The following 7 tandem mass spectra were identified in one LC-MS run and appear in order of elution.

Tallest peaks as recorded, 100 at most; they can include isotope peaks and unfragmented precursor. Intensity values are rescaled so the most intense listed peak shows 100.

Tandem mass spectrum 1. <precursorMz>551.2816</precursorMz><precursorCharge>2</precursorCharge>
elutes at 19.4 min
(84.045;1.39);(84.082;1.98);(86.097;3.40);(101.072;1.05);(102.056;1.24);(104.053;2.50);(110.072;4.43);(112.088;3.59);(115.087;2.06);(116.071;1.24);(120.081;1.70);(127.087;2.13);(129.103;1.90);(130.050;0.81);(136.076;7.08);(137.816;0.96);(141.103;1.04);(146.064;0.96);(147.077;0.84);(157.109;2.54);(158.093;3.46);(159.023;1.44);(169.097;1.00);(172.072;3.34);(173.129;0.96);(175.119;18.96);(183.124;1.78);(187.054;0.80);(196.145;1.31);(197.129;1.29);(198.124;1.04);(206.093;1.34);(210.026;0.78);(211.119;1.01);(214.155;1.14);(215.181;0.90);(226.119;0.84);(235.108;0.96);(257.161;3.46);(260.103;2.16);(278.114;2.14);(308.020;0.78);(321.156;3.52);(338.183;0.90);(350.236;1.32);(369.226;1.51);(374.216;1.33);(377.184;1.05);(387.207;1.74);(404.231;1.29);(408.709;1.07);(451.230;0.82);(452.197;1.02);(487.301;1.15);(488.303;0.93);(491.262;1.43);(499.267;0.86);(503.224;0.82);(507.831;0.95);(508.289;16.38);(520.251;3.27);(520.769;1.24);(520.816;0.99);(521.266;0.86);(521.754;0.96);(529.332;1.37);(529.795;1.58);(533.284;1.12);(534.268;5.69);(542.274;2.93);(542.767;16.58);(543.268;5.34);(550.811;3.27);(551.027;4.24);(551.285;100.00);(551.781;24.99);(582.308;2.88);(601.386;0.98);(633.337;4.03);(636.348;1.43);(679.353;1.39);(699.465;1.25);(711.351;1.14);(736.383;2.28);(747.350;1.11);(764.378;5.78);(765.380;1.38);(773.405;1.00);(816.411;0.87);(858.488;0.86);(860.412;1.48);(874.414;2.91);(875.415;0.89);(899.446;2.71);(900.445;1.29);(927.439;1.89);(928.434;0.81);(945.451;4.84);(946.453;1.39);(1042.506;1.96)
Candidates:
1. RAYELMYR - 99%
Monoisotopic mass: 1100.5437 Da; From protein: Putative Peptidyl-prolyl cis-trans isomerase D (NITINOP_0092, A0A0S4KKW6); Measured neutral mass: 1100.549 Da
Interpreted peaks: 84.045 immonium E-H2O, 86.097 immonium L/I, 102.056 immonium E, 104.053 immonium M, 112.088 immonium R-NH3, 136.076 immonium Y, 157.109 y1-H2O, 158.093 y1-NH3, 175.119 y1, 211.119 b2-NH3, 235.108 internal AY, 321.156 y2-NH3, 338.183 y2, 452.197 y3-NH3, 503.224 b4-NH3, 520.251 b4, 542.274 prec-H2O^2, 542.767 prec-NH3^2, 543.268 prec-NH3^2 iso1, 582.308 y4, 633.337 b5, 711.351 y5, 736.383 a6, 747.350 b6-NH3, 764.378 b6, 765.380 b6 iso1, 874.414 y6, 875.415 y6 iso1, 899.446 a7, 900.445 a7 iso1, 927.439 b7, 945.451 y7, 946.453 y7 iso1

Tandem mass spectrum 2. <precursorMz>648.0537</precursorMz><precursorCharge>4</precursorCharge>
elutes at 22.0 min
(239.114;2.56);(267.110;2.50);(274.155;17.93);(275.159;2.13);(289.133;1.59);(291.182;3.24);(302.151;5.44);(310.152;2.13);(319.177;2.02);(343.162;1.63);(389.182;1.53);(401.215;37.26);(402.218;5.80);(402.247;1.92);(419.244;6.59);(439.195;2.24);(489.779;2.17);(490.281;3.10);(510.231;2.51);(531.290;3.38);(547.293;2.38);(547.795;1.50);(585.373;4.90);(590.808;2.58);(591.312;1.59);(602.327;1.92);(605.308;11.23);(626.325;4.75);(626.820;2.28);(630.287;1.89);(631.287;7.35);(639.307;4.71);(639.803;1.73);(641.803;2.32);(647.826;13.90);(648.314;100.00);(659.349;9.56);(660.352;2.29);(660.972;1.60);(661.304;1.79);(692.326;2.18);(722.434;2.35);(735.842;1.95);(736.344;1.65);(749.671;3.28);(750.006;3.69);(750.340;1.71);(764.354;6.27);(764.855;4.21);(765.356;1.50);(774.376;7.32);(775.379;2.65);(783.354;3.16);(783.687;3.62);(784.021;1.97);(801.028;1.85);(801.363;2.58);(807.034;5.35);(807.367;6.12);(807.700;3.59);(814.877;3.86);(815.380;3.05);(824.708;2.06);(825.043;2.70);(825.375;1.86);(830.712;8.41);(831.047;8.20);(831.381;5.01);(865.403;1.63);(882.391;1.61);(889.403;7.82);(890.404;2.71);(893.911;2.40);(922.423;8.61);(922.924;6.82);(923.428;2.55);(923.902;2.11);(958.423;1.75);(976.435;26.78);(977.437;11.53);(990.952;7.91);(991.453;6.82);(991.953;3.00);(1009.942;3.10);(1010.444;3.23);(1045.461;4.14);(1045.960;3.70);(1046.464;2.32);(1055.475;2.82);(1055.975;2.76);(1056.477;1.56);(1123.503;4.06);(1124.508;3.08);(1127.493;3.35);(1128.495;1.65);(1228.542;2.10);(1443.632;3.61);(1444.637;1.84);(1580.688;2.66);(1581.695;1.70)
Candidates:
1. VAATHEHGGTTGSTGWGYRFDPER - 99%
Monoisotopic mass: 2588.1793 Da; From protein: phenylalanine--tRNA ligase (pheS, A0A0S4KSV1); Measured neutral mass: 2588.186 Da
Interpreted peaks: 310.152 internal ATH, 401.215 y3, 402.218 y3 iso1, 439.195 internal ATHE, 641.803 y10^2, 660.972 y18^3, 661.304 y18^3 iso1, 692.326 y11^2, 735.842 y12^2, 736.344 y12^2 iso1, 749.671 y20^3, 750.006 y20^3 iso1, 750.340 y20^3 iso2, 764.354 y13^2, 764.855 y13^2 iso1, 765.356 y13^2 iso2, 783.354 y21^3, 783.687 y21^3 iso1, 784.021 y21^3 iso2, 807.034 y22^3, 807.367 y22^3 iso1, 807.700 y22^3 iso2, 814.877 y14^2, 815.380 y14^2 iso1, 830.712 y23^3, 831.047 y23^3 iso1, 831.381 y23^3 iso2, 865.403 y15^2, 893.911 y16^2, 922.423 y17^2, 922.924 y17^2 iso1, 923.428 y17^2 iso2, 990.952 y18^2, 991.453 y18^2 iso1, 991.953 y18^2 iso2, 1055.475 y19^2, 1055.975 y19^2 iso1, 1056.477 y19^2 iso2

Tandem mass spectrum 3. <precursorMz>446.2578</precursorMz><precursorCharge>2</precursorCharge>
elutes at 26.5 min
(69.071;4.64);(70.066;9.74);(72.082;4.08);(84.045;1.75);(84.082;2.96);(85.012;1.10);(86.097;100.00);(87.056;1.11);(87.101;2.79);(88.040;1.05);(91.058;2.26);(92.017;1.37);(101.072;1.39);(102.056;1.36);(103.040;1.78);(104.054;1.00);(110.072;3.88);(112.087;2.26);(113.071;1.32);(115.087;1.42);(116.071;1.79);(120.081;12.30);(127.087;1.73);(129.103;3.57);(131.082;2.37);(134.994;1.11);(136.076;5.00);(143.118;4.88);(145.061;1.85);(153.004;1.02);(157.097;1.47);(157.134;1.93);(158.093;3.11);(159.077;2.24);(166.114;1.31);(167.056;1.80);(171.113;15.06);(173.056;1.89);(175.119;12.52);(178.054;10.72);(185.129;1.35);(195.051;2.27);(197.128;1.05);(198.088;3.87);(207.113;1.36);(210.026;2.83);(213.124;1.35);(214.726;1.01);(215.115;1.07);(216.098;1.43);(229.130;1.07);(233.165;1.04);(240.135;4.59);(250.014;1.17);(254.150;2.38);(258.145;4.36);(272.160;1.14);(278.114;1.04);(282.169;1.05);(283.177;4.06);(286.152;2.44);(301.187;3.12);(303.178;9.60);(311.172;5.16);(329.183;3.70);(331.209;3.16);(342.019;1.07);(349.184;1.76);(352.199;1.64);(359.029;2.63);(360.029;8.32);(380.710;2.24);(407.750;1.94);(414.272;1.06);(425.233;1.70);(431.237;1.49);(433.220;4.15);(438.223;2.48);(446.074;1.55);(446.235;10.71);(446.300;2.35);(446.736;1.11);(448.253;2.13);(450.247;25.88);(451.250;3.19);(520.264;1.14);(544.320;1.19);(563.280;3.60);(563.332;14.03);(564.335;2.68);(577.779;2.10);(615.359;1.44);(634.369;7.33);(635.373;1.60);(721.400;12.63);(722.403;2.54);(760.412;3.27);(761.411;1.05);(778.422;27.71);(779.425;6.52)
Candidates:
1. IGSAIFGAR - 99%
Monoisotopic mass: 890.4974 Da; From protein: Pyridoxal phosphate homeostasis protein (yggS, A0A0S4KPP0); Measured neutral mass: 890.501 Da
Interpreted peaks: 86.097 immonium L/I, 87.101 immonium L/I iso1, 112.087 immonium R-NH3, 120.081 immonium F, 131.082 internal SA-CO, 143.118 a2, 145.061 internal GS, 157.134 internal AI-CO, 158.093 y1-NH3, 159.077 internal SA, 171.113 b2, 175.119 y1, 185.129 internal AI, 198.088 internal GSA-H2O, 216.098 internal GSA, 229.130 y2-NH3, 240.135 b3-H2O, 254.150 internal SAI-H2O, 258.145 b3, 272.160 internal SAI, 282.169 y5^2, 286.152 y3-NH3, 301.187 a4, 303.178 y3, 311.172 b4-H2O, 329.183 b4, 352.199 y7-H2O^2, 380.710 y8-H2O^2, 433.220 y4-NH3, 450.247 y4, 451.250 y4 iso1, 563.332 y5, 564.335 y5 iso1, 634.369 y6, 635.373 y6 iso1, 721.400 y7, 722.403 y7 iso1, 760.412 y8-H2O, 761.411 y8-H2O iso1, 778.422 y8, 779.425 y8 iso1

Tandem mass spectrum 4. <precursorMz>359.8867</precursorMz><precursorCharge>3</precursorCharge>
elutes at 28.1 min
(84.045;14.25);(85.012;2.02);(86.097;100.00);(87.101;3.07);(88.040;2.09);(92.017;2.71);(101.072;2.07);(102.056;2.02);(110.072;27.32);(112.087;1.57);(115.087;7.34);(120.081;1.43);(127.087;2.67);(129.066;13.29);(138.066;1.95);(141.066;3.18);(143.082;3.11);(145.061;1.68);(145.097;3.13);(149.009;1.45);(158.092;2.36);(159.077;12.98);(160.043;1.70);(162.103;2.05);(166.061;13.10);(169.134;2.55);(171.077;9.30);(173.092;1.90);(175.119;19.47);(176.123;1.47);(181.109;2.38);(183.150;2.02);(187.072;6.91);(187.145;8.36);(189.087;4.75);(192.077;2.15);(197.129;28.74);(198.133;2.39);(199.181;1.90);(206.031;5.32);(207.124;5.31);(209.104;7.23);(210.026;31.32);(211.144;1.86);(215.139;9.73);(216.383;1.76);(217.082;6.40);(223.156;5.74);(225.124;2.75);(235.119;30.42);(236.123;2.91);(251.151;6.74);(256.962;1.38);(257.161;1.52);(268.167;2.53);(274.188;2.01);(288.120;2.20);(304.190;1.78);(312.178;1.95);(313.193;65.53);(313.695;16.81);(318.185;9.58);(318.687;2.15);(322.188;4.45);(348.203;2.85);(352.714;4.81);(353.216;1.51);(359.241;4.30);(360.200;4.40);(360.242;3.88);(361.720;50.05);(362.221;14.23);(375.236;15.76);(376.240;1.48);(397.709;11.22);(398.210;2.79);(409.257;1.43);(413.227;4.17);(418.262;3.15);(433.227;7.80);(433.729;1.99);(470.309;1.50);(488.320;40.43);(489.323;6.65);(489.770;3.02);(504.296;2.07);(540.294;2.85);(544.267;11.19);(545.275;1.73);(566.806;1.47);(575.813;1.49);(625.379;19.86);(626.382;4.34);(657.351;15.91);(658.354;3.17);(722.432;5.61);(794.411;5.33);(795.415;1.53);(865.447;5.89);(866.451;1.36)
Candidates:
1. EIIPHLTVR - 99%
Monoisotopic mass: 1076.6342 Da; From protein: Urea ABC transporter, ATP-binding protein UrtE (urtE, A0A0S4KYH7); Measured neutral mass: 1076.638 Da
Interpreted peaks: 84.045 immonium E-H2O, 86.097 immonium L/I, 87.101 immonium L/I iso1, 102.056 a1, 110.072 immonium H, 112.087 immonium R-NH3, 158.092 y1-NH3, 175.119 y1, 176.123 y1 iso1, 183.150 internal IP-CO, 207.124 internal PH-CO, 211.144 internal IP, 215.139 a2, 223.156 internal HL-CO, 225.124 b2-H2O, 235.119 internal PH, 236.123 internal PH iso1, 251.151 internal HL, 257.161 y2-NH3, 274.188 y2, 304.190 y5-H2O^2, 313.193 y5^2, 313.695 y5^2 iso1, 348.203 internal IPH, 352.714 y6-H2O^2, 353.216 y6-H2O^2 iso1, 361.720 y6^2, 362.221 y6^2 iso1, 375.236 y3, 376.240 y3 iso1, 409.257 y7-H2O^2, 418.262 y7^2, 470.309 y4-H2O, 488.320 y4, 489.323 y4 iso1, 625.379 y5, 626.382 y5 iso1, 722.432 y6

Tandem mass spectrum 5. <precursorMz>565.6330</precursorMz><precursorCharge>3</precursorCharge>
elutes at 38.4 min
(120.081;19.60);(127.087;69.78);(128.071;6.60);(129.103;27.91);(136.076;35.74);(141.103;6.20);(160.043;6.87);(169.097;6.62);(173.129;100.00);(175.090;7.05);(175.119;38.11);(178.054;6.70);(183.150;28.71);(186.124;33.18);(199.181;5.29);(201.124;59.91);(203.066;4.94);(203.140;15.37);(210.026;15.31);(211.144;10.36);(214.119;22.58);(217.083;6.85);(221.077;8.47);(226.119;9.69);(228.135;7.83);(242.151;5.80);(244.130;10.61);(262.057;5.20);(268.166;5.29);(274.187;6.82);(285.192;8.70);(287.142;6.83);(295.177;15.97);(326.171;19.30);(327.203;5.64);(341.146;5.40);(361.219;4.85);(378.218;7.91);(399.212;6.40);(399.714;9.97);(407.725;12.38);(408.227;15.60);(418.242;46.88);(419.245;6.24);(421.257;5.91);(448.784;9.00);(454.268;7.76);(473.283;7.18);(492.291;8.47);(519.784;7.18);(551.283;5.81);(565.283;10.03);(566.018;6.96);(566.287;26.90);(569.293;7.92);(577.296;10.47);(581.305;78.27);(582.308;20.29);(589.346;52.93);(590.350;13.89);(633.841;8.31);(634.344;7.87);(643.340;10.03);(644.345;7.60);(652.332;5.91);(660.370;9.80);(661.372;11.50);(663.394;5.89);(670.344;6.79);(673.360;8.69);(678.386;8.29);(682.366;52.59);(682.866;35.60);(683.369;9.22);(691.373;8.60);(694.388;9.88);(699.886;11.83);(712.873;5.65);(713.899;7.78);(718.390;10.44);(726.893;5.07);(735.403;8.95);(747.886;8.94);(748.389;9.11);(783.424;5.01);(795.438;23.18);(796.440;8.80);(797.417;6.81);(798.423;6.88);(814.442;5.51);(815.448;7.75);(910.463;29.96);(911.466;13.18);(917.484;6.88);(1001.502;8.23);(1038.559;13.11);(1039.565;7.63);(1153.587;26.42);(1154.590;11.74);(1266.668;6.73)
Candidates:
1. SLMPLDKDTIYGSVR - 99%
Monoisotopic mass: 1693.8709 Da; From protein: Putative Pyruvate dehydrogenase E1 component, subunit beta (NITINOP_0948, A0A0S4KN95); Measured neutral mass: 1693.877 Da
Interpreted peaks: 136.076 immonium Y, 173.129 a2, 175.119 y1, 183.150 internal PL-CO, 201.124 b2, 211.144 internal PL, 217.083 internal DT, 244.130 internal DK, 274.187 y2, 326.171 internal PLD, 361.219 y3, 418.242 y4, 419.245 y4 iso1, 454.268 internal PLDK, 519.784 y9^2, 569.293 internal PLDKD, 577.296 y10^2, 581.305 y5, 582.308 y5 iso1, 633.841 y11^2, 634.344 y11^2 iso1, 670.344 internal PLDKDT, 673.360 y12-H2O^2, 682.366 y12^2, 682.866 y12^2 iso1, 683.369 y12^2 iso2, 694.388 y6, 747.886 y13^2, 748.389 y13^2 iso1, 795.438 y7, 796.440 y7 iso1, 910.463 y8, 911.466 y8 iso1, 1001.502 b9, 1038.559 y9, 1039.565 y9 iso1, 1153.587 y10, 1154.590 y10 iso1, 1266.668 y11

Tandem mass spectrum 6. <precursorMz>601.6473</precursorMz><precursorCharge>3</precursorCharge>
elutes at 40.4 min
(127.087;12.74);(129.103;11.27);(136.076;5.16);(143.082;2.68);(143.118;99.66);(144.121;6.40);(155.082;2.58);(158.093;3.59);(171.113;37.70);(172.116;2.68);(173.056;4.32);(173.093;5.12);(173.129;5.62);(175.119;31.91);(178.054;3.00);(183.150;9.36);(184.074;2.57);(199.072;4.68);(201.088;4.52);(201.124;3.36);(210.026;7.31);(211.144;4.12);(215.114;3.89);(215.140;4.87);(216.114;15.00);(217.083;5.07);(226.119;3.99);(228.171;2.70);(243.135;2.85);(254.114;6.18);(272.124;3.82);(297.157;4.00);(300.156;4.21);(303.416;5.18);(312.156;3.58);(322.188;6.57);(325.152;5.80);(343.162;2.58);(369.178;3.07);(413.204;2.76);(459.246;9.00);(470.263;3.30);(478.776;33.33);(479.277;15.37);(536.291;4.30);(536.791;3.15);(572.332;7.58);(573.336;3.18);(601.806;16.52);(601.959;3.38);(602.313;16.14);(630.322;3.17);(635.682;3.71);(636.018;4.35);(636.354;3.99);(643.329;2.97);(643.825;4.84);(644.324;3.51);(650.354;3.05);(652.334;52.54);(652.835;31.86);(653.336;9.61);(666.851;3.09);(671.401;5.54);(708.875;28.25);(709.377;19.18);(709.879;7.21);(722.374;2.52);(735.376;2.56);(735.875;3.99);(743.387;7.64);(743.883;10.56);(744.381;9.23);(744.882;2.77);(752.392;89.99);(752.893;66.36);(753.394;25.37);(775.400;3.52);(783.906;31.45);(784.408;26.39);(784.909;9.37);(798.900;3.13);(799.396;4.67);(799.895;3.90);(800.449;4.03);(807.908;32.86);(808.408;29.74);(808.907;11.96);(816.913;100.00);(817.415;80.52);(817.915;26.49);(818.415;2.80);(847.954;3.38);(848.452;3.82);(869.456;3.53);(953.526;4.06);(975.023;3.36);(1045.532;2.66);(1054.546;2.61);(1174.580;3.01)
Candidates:
1. GLESLTMDREVLHFR - 99%
Monoisotopic mass: 1801.9145 Da; From protein: Argininosuccinate synthase (argG, A0A0S4KP38); Measured neutral mass: 1801.920 Da
Interpreted peaks: 143.118 a2, 144.121 a2 iso1, 158.093 y1-NH3, 171.113 b2, 172.116 b2 iso1, 173.129 internal SL-CO, 175.119 y1, 199.072 internal ES-H2O, 201.124 internal SL, 215.140 internal LT, 217.083 internal ES, 243.135 internal LE, 300.156 b3, 322.188 y2, 369.178 b4-H2O, 459.246 y3, 470.263 y7-NH3^2, 478.776 y7^2, 479.277 y7^2 iso1, 536.291 y8^2, 536.791 y8^2 iso1, 572.332 y4, 573.336 y4 iso1, 643.329 y10-H2O^2, 643.825 y10-NH3^2, 644.324 y10-NH3^2 iso1, 652.334 y10^2, 652.835 y10^2 iso1, 653.336 y10^2 iso2, 671.401 y5, 708.875 y11^2, 709.377 y11^2 iso1, 709.879 y11^2 iso2, 743.387 y12-H2O^2, 743.883 y12-NH3^2, 744.381 y12-NH3^2 iso1, 744.882 y12-NH3^2 iso2, 752.392 y12^2, 752.893 y12^2 iso1, 753.394 y12^2 iso2, 800.449 y6, 807.908 y13-H2O^2, 808.408 y13-H2O^2 iso1, 808.907 y13-H2O^2 iso2, 816.913 y13^2, 817.415 y13^2 iso1, 817.915 y13^2 iso2, 818.415 y13^2 iso3, 1054.546 y8-NH3

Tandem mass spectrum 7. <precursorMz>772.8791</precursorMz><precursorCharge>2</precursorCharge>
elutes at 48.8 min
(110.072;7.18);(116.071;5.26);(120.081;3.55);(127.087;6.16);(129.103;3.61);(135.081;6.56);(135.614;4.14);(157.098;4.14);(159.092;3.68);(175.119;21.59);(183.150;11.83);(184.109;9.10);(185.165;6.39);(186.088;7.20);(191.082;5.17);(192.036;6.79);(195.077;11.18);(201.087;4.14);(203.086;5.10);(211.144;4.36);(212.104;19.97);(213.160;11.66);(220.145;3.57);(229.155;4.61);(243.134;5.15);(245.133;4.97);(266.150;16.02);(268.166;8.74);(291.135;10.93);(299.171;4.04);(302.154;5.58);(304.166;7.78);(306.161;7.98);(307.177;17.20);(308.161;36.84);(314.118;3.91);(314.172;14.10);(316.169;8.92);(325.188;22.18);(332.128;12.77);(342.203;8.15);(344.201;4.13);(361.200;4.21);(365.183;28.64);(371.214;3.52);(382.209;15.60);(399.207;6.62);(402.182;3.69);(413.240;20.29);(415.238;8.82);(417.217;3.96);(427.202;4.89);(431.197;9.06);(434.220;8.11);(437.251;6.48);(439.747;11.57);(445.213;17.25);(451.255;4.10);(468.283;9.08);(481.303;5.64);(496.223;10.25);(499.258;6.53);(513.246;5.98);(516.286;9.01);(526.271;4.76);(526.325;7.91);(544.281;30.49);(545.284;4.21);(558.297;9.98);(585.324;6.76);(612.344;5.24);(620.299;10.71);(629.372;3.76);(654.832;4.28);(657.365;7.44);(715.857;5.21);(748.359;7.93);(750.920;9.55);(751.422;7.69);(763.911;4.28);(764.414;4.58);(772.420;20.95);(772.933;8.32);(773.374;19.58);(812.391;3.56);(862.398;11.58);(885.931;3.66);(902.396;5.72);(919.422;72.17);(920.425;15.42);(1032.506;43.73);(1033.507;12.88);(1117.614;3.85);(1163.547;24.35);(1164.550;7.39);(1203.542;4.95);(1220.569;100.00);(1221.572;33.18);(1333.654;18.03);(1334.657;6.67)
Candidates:
1. NPLGMLGNQWQMR - 99%
Monoisotopic mass: 1543.7388 Da; From protein: Alpha/beta hydrolase (NITINOP_0059, A0A0S4KKT2); Measured neutral mass: 1543.744 Da
Interpreted peaks: 159.092 immonium W, 175.119 y1, 183.150 internal PL-CO, 184.109 a2, 195.077 b2-NH3, 211.144 internal PL, 212.104 b2, 245.133 internal ML, 268.166 internal PLG, 302.154 internal LGM, 306.161 y2, 307.177 b3-H2O, 308.161 b3-NH3, 325.188 b3, 365.183 b4-NH3, 382.209 b4, 399.207 internal PLGM, 415.238 internal LGML, 434.220 y3, 496.223 b5-NH3, 513.246 b5, 620.299 y4, 715.857 y12^2, 748.359 y5, 862.398 y6, 902.396 y7-NH3, 919.422 y7, 920.425 y7 iso1, 1032.506 y8, 1033.507 y8 iso1, 1163.547 y9, 1164.550 y9 iso1, 1203.542 y10-NH3, 1220.569 y10, 1221.572 y10 iso1, 1333.654 y11, 1334.657 y11 iso1

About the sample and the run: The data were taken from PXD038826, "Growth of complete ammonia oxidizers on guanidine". Sample origin: Candidatus Nitrospira inopinata. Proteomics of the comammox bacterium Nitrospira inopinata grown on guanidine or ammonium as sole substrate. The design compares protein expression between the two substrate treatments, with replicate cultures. The digesting enzyme was trypsin. Setup: Q Exactive HF, HCD.